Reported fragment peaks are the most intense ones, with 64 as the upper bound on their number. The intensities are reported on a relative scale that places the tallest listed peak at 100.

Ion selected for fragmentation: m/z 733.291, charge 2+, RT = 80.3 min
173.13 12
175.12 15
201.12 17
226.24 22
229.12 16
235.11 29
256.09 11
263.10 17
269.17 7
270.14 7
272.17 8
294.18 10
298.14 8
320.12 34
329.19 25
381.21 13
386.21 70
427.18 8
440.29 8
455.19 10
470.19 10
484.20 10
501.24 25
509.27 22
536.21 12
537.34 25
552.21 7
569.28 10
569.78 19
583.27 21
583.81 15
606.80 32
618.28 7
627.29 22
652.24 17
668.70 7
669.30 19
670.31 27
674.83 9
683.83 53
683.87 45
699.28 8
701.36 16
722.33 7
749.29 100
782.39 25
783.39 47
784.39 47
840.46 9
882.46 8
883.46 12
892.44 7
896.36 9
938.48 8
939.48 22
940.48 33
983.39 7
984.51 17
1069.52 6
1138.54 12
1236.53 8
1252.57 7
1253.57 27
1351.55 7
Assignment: DFGYSFPC[Trioxidation]DGPGR
Probability correct: 90%
Formula: C63H84N16O23S
Interpreted peaks:
| m/z | ion |
|---|---|
| 749.29 | y7 |
| 386.21 | y4 |
| 320.12 | b3 |
| 235.11 | a2 |
| 501.24 | y5 |
| 329.19 | y3 |
| 263.10 | b2 |
| 652.24 | y6 |
| 175.12 | y1 |
| 455.19 | internal-FGYS |
| 896.36 | y8 |
| 699.28 | b6-H2O |
| 983.39 | y9 |
| 552.21 | b5-H2O |

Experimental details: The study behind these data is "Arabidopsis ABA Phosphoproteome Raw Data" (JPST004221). Biological source: Arabidopsis thaliana. Proteins were subjected to digestion with trypsin. MS/MS on Q Exactive, fragmentation by HCD.